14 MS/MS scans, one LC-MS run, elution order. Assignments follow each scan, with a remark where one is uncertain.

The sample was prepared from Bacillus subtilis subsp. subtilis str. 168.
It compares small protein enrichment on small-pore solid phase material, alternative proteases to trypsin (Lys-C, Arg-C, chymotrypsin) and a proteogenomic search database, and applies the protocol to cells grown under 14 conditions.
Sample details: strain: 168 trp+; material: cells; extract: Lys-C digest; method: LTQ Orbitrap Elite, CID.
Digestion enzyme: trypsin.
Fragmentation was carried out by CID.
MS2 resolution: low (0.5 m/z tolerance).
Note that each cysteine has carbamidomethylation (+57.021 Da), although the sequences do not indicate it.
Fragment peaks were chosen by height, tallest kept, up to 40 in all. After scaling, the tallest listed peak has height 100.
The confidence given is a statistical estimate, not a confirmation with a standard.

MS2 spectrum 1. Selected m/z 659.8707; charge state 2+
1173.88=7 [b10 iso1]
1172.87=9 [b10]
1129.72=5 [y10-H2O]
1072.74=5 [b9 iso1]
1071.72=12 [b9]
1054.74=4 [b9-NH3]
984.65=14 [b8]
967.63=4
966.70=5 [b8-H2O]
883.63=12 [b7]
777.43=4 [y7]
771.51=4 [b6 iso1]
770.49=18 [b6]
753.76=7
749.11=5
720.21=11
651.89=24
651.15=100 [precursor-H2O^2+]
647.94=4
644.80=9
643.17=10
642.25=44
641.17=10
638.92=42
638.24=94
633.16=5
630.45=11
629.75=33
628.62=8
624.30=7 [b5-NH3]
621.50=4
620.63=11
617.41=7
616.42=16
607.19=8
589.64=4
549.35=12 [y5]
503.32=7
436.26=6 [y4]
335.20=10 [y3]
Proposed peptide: [+43.0058]-QTIRVELTSTK
Estimated confidence: 70%
Next best: anything else, 30%
Observed mass: 1317.727 Da

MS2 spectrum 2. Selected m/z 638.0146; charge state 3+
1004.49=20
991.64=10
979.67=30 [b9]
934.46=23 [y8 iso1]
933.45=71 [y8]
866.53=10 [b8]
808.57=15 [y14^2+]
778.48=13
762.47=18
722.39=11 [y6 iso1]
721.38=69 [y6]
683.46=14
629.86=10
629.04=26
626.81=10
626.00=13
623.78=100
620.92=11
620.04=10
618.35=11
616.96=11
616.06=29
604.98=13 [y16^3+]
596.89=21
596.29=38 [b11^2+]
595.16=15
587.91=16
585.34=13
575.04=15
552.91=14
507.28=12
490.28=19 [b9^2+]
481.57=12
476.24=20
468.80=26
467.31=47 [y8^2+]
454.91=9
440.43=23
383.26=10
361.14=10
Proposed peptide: [+43.0058]-GPVAKRDVLPDPIYNSK
Estimated confidence: 35%
Next best: anything else, 65%
Observed mass: 1911.022 Da

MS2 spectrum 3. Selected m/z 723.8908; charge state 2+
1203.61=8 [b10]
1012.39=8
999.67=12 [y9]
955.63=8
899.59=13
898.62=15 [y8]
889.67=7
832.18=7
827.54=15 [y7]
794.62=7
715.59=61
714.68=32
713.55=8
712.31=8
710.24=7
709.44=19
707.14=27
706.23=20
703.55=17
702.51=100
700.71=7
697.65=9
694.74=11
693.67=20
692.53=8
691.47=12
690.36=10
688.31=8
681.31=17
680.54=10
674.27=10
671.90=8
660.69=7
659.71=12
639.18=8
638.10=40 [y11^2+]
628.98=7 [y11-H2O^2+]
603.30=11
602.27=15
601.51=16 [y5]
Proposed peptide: [+43.0058]-EFQTALLNRSPK
Estimated confidence: 80%
Next best: anything else, 20%
Observed mass: 1445.767 Da

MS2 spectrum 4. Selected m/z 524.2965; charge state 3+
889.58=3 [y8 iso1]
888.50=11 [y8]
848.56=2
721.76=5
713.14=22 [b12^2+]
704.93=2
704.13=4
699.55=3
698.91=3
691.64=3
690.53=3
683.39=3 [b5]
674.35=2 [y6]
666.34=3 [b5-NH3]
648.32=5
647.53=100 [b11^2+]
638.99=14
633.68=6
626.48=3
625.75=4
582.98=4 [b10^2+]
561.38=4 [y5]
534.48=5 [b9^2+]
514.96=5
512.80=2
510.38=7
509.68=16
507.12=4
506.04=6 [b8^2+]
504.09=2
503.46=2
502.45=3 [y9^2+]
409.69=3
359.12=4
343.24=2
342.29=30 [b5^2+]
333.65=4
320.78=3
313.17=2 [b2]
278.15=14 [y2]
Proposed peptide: [+43.0058]-LRRVDITLGPEMK
Estimated confidence: 85%
Next best: anything else, 15%
Observed mass: 1569.868 Da; Order not fixed by the main ion series: L1-R2, R3-V4, I6-T7

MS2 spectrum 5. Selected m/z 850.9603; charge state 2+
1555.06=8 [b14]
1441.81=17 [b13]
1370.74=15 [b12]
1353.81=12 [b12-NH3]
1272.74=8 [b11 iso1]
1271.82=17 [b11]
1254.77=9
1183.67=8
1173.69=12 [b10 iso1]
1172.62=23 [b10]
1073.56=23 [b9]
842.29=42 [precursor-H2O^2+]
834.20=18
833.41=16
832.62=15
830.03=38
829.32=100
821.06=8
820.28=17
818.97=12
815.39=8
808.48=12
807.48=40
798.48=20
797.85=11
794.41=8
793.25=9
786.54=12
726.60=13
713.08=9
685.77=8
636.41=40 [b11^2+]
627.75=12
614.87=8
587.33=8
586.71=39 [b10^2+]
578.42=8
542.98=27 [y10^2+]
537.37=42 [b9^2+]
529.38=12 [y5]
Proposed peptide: [+43.0058]-MNVNDRTQAVVVAIK
Estimated confidence: 45%
Next best: anything else, 55%
Observed mass: 1699.906 Da

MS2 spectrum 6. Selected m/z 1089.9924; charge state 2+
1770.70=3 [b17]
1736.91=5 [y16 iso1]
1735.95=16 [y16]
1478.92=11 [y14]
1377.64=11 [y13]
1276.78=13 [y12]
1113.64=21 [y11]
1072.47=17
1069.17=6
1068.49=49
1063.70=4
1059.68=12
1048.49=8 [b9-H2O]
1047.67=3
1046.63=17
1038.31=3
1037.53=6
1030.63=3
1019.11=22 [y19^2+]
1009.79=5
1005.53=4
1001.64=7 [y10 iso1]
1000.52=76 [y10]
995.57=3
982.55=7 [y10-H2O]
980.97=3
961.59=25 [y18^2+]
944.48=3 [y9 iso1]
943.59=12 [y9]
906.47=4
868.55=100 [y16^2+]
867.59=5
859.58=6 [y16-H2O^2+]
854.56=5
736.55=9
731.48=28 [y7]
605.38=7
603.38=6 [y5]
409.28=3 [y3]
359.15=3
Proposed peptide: [+43.0058]-VDGEPCTTYIGPDGAGHYVK
Estimated confidence: 85%
Next best: anything else, 15%
Observed mass: 2177.970 Da; Order not fixed by the main ion series: G3-E4, P5-C6, P12-D13, G14-A15, G16-H17, Y18-K20

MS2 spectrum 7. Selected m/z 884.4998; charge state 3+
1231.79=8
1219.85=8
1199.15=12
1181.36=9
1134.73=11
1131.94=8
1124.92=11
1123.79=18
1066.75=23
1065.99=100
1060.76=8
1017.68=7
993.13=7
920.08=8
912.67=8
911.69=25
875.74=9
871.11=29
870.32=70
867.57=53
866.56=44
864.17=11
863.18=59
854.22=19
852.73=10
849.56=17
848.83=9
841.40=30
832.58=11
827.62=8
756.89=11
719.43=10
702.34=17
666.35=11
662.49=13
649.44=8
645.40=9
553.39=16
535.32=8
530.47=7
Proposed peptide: no peptide assigned
Observed mass: 2650.478 Da

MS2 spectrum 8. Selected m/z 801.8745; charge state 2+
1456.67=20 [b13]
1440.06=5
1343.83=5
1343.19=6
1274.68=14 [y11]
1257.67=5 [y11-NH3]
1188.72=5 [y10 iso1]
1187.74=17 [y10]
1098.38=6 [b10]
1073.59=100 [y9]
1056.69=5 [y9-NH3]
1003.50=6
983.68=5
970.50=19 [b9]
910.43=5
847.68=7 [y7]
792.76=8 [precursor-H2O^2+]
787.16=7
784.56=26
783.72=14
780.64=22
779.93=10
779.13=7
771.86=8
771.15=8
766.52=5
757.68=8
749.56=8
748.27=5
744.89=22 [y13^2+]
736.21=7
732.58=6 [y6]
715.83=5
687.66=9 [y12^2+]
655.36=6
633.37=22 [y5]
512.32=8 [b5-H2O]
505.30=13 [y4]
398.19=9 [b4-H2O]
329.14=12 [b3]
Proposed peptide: [+43.0058]-ADVSNPEDVQNMIK
Estimated confidence: 85%
Next best: anything else, 15%
Observed mass: 1601.734 Da; Order not fixed by the main ion series: P6-E7, N11-I13

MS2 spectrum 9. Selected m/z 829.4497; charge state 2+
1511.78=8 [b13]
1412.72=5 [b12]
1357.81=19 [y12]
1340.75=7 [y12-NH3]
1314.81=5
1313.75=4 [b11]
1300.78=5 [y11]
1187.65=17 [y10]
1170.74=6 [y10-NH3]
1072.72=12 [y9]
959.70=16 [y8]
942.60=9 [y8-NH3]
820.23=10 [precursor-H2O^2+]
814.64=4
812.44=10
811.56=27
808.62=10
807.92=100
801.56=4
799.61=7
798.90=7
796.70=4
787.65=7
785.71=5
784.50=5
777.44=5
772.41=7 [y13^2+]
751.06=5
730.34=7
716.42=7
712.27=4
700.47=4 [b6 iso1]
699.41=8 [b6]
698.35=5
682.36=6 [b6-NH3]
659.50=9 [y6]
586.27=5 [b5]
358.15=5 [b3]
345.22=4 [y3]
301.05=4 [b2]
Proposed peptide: NWGLDIEK[+43.0058]NSIVVK
Estimated confidence: 85%
Next best: anything else, 15%
Observed mass: 1656.885 Da; Order not fixed by the main ion series: E7-K8, N9-I11

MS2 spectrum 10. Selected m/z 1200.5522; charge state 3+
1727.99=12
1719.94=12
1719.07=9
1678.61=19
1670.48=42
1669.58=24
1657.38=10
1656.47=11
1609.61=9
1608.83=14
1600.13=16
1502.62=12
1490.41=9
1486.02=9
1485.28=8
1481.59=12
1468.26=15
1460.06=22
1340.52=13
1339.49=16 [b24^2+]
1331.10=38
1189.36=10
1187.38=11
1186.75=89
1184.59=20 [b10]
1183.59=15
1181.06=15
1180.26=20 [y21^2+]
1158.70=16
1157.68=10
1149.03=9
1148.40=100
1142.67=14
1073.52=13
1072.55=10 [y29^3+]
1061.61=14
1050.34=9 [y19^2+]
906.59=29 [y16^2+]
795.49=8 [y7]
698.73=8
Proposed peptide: [+43.0058]-DILPQVRTAFGMESAESAEENRSDQESFGEVK
Estimated confidence: 30%
Next best: anything else, 70%
Observed mass: 3598.635 Da

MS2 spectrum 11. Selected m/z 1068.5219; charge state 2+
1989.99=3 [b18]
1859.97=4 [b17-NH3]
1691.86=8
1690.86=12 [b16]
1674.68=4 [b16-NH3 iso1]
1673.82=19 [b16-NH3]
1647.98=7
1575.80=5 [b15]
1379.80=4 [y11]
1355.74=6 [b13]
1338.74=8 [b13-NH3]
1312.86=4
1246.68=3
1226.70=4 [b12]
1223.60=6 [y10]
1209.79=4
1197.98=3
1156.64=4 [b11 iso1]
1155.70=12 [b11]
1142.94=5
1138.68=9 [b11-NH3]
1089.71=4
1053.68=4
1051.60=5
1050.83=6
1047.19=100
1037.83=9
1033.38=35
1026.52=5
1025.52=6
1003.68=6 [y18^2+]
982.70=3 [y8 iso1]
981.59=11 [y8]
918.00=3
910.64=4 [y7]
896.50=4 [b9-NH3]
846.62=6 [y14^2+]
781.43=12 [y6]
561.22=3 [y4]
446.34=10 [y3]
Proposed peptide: [+43.0058]-SGGAELAQRLEAEGYDWIK
Estimated confidence: 85%
Next best: anything else, 15%
Observed mass: 2135.029 Da; Order not fixed by the main ion series: G2-E5, L6-Q8, L10-E11, G14-Y15, W17-I18

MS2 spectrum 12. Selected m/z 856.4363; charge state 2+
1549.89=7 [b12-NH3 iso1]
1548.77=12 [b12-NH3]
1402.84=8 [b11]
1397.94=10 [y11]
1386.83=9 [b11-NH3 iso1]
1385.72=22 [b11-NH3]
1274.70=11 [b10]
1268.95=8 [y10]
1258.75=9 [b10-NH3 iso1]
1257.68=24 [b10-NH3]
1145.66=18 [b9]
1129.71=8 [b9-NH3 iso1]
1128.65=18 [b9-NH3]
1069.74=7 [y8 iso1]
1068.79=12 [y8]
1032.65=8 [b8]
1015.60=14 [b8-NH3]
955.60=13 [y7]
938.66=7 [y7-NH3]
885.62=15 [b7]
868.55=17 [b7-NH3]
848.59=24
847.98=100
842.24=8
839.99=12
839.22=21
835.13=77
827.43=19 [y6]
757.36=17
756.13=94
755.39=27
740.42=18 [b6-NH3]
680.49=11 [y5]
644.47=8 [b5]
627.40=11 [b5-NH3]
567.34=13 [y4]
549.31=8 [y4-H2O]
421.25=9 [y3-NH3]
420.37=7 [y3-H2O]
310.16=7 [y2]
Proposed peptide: [+43.0058]-RDESIIQFIEQYK
Estimated confidence: 85%
Next best: anything else, 15%
Observed mass: 1710.858 Da; Order not fixed by the main ion series: R1-D2, S4-I5, Y12-K13

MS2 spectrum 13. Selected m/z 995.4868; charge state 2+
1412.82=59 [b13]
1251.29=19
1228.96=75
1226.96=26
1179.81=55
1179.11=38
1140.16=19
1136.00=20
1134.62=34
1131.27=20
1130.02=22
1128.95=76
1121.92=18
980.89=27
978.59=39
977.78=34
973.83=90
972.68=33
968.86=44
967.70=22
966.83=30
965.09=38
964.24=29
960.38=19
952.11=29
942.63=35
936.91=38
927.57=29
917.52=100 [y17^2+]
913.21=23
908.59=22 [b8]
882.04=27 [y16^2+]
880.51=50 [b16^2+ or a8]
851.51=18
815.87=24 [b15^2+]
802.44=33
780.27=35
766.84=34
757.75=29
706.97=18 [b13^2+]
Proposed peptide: [+43.0058]-LAPQDLARSCDAAFAEIV
Estimated confidence: 40%
Next best: anything else, 60%
Observed mass: 1988.959 Da

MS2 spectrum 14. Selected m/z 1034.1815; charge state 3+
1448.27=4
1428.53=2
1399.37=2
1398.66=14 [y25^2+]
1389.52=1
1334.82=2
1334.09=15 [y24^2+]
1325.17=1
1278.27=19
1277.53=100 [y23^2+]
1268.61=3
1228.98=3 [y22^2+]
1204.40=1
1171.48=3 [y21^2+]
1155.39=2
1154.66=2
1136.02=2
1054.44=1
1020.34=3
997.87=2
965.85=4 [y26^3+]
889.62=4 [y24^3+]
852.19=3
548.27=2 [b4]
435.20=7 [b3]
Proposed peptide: [+43.0058]-YVELPDAYISVVESLRHAGYAFDTDVK
Estimated confidence: 35%
Next best: anything else, 65%
Observed mass: 3099.523 Da